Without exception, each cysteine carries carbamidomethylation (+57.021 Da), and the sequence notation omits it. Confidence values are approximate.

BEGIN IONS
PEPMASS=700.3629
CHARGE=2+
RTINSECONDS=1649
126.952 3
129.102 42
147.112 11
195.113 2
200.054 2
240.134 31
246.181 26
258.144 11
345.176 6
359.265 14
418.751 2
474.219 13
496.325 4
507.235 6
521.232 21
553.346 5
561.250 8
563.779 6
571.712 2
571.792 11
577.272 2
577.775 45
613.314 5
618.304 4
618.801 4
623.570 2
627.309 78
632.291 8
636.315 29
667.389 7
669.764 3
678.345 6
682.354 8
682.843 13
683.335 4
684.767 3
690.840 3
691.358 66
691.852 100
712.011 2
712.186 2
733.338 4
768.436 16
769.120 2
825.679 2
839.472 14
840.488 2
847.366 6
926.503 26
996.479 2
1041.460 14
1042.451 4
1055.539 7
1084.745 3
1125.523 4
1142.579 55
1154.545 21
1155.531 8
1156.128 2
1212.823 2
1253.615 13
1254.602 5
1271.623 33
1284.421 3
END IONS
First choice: KESESATNGHLVK [99%]
Mods: none; Precursor error: +0.7 ppm; Explained intensity: 86%; Protein match: Pre-mRNA-splicing factor cwf17 (cwf17, O94620); Location: 5-17; Taxon: Schizosaccharomyces pombe; Neutral mass: 1398.711 Da
Fragment matches:
parent-NH3 2+	691.85
b12 2+	627.31
parent-H2O 2+	691.36
y11	1142.58
b11 2+	577.78
y1-H2O	129.10
y12	1271.62
b2-H2O	240.13
y12 2+	636.32
y9	926.50
y2	246.18
b11	1154.55
b10 2+	521.23
y7	768.44
b10	1041.46
y3	359.27
y8	839.47
b12	1253.62
b4	474.22
b2	258.14
y11 2+	571.79
y1	147.11
b5	561.25
b6	632.29
y10	1055.54
y6	667.39
b3	345.18
y5	553.35
y12-NH3	1254.60
b12-NH3 2+	618.80
y4	496.33
b12-H2O 2+	618.30
b7	733.34

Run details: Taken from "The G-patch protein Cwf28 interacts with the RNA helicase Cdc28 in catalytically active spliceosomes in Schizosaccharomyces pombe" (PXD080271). The biological source of the sample is Schizosaccharomyces pombe. Sample details: strain: h- cwf28-TAP::KanMX4; genotype: Cwf28 C-terminally TAP-tagged; material: tandem affinity purification eluate from cells; treatment: bait: Cwf28-TAP; medium: YE + 5S, 32 °C; extract: tandem affinity purification, tryptic digest. Digestion enzyme: trypsin. Instrument and fragmentation method: LTQ Orbitrap Elite, HCD.